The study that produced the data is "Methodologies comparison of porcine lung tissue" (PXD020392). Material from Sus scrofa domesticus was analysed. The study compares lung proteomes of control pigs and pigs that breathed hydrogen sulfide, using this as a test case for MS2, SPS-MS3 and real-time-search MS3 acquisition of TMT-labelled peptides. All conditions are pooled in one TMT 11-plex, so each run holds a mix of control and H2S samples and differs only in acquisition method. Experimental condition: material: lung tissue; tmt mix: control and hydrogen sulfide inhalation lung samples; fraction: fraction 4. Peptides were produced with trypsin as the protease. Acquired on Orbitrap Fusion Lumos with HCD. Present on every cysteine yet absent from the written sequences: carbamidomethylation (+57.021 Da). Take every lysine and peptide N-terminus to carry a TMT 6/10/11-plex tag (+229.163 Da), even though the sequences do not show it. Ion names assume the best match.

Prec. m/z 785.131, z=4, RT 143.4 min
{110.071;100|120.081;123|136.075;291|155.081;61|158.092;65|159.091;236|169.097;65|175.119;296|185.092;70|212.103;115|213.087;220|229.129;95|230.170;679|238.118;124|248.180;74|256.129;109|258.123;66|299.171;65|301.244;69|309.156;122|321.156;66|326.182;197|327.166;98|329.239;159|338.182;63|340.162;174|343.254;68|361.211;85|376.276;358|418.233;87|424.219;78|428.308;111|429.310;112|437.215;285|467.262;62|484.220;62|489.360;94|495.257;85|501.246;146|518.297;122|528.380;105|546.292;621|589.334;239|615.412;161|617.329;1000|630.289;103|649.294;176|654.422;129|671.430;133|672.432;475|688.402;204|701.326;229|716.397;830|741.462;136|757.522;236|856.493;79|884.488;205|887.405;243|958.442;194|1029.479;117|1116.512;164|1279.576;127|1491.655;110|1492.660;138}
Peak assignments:
  175.119 y1
  338.182 y2
  501.246 y3
  630.289 y4
  701.326 y5
  887.405 y6
  958.442 y7
  1029.479 y8
  1116.512 y9
  1279.576 y10
  1491.655 y12
  361.211 b1
  418.233 b2
  546.292 b3
  617.329 b4
  716.397 b5
  884.488 b7
  158.092 y1-NH3
  321.156 y2-NH3
  484.220 y3-NH3
  518.297 a3
  589.334 a4
  688.402 a5
  856.493 a7
  155.081 int(PG)
  169.097 int(PA)
  185.092 int(PD-CO)
  212.103 int(PGG)
  213.087 int(PD)
  238.118 int(PTG-H2O)
  256.129 int(PTG)
  258.123 int(AW)
  299.171 int(QAV)
  309.156 int(PPGG)
  327.166 int(APTG)
  340.162 int(PGGQ)
  424.219 int(PAPTG)
  437.215 int(PPGGQ)
  495.257 int(PAPTGA)
  136.075 imm. Y
  159.091 imm. W
  230.170 intact tag
  1492.660 y12 M+1
Rank 1: MGQAVPAPTGAPPGGQPDYSAAWAEYYR, probability 99%
Modified residues: only the fixed ones; Elemental formula: C139[13C]4H206N35[15N]O42S; Calculated mass: 3136.4916 Da; Intensity explained: 73%; Cleavages seen: 17 of 27; Stretches of unproven order: P6-A7, P8-Q16, P17-D18